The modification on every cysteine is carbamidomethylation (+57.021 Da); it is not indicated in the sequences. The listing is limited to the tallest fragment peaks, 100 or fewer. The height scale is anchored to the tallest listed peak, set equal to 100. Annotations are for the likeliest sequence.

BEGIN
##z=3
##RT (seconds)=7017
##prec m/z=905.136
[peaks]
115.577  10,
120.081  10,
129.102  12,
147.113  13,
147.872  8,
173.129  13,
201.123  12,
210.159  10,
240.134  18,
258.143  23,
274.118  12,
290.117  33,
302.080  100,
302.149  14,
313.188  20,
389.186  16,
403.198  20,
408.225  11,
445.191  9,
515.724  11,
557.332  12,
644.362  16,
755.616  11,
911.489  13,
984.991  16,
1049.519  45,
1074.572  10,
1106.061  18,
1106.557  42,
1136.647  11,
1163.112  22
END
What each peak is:
mz,ion
147.113,y1
557.332,y5
644.362,y6
1136.647,y10
911.489,y16++
984.991,y17++
1049.519,y18++
1106.061,y19++
201.123,b2
258.143,b3
389.186,b4
129.102,y1-H2O
240.134,b3-H2O
173.129,a2
290.117,int TGM
403.198,int TGML
1106.557,y19++ 13C
Proposed peptide: VTGMLLEM[+15.9949]DQTEVLHLLESPEALK at M+1 [0.70]; else VTGMLLEMDQAKILHLM[+15.9949]ESPEALK [0.15]; else VTGMLLEM[+15.9949]DQAKILHLMESPEALK [0.05]
Observed mass: 2712.386 Da (M+1 peak)

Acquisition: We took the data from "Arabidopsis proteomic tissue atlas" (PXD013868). Sample: Arabidopsis thaliana. Conditions of this sample: strain: Columbia-0; genotype: wild type. Enzyme: trypsin. The instrument in this experiment was Q Exactive HF; ions were fragmented by HCD.